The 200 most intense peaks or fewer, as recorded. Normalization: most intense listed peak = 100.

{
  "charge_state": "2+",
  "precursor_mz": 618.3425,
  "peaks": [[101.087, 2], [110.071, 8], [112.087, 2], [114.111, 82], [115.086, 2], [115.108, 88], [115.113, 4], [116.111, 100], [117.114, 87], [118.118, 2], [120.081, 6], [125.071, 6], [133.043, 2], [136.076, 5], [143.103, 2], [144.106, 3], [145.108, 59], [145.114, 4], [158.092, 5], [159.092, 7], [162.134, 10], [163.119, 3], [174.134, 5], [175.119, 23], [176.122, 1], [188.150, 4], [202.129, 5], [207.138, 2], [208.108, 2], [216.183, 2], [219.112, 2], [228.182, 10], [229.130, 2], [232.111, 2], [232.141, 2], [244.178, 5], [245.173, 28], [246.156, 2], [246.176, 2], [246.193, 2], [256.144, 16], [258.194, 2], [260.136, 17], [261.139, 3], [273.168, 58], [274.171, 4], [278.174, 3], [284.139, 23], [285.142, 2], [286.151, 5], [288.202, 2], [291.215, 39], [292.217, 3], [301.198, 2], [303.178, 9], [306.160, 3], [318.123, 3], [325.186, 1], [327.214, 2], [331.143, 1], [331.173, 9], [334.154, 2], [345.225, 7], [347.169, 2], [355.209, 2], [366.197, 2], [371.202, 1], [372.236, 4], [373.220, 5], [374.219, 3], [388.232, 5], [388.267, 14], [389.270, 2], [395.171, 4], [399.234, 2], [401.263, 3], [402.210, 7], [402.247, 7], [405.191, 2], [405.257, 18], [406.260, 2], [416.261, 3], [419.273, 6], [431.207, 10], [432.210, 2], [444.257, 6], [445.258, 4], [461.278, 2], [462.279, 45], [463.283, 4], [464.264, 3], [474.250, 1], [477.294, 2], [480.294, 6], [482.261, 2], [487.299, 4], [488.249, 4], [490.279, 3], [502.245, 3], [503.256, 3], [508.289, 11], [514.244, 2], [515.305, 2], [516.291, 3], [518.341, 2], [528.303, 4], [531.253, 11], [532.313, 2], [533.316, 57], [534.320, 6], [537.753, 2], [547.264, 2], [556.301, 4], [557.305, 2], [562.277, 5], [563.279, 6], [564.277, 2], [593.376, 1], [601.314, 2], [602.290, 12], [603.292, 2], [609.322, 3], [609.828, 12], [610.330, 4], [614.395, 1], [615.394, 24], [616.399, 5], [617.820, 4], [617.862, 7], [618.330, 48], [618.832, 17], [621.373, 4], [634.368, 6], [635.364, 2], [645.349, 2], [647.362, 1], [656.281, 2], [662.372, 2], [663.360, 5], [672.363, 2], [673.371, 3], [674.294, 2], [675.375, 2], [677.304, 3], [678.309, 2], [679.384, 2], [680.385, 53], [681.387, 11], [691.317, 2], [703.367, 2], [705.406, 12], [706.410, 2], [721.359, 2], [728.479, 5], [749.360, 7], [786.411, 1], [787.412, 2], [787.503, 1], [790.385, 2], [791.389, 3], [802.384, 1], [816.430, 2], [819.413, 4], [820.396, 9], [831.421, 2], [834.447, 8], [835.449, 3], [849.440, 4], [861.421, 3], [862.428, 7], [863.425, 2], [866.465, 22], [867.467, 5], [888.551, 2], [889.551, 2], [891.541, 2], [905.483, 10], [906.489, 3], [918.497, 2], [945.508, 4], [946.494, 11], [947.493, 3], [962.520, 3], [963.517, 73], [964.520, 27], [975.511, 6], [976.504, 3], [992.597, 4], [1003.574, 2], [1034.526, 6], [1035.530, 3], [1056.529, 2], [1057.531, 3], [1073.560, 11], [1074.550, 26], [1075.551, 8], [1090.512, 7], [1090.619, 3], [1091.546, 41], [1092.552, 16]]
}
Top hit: [+144.1021]-QPWFAGNK[+144.1021]
Match probability: 99%
Other contenders: none close
PTMs: an iTRAQ 4-plex tag on the N-terminus and an iTRAQ 4-plex tag on K8; Calculated mass: 1234.6702 Da; Explained intensity: 58%; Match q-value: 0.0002; Neutral mass: 1234.670 Da
Annotation: 116.111 [reporter ion] | 115.108 [reporter ion] | 117.114 [reporter ion] | 114.111 [reporter ion] | 963.517 [y(7)] | 145.108 [cleaved tag] | 273.168 [b(1)] | 533.316 [y(4)] | 680.385 [y(5)] | 462.279 [y(3)] | 291.215 [y(1)] | 245.173 [a(1)] | 964.520 [y(7) M+1] | 284.139 [PW internal] | 866.465 [y(6)] | 405.257 [y(2)] | 256.144 [PW-28 internal] | 609.828 [prec-17^2] | 681.387 [y(5) M+1] | 946.494 [y(7)-17] | 431.207 [PWF internal] | 159.092 [W immonium] | 534.320 [y(4) M+1] | 120.081 [F immonium] | 867.467 [y(6) M+1] | 388.232 [y(2)-17] | 663.360 [y(5)-17] | 556.301 [b(3)] | 463.283 [y(3) M+1] | 528.303 [a(3)] | 115.113 [reporter ion] | 274.171 [b(1) M+1] | 849.440 [y(6)-17] | 610.330 [prec-17^2 M+1] | 502.245 [PWFA internal] | 306.160 [WF-28 internal] | 947.493 [y(7)-17 M+1] | 292.217 [y(1) M+1] | 516.291 [y(4)-17] | 703.367 [b(4)] | 675.375 [a(4)] | 482.261 [y(7)^2] | 432.210 [PWF internal M+1] | 118.118 [reporter ion M+1] | 285.142 [PW internal M+1] | 405.191 [WFA internal] | 515.305 [y(4)-18] | 246.176 [a(1) M+1] | 831.421 [b(6)] | 219.112 [FA internal] | 334.154 [WF internal] | 557.305 [b(3) M+1] | 406.260 [y(2) M+1]

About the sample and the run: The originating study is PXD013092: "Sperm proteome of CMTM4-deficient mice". Species sampled: Mus musculus. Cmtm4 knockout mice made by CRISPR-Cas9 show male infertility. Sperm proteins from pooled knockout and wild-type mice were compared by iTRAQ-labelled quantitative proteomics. Sample details: material: sperm; itraq mix: Cmtm4 knockout and wild type. Cleaved with trypsin. The peptides were measured on Q Exactive.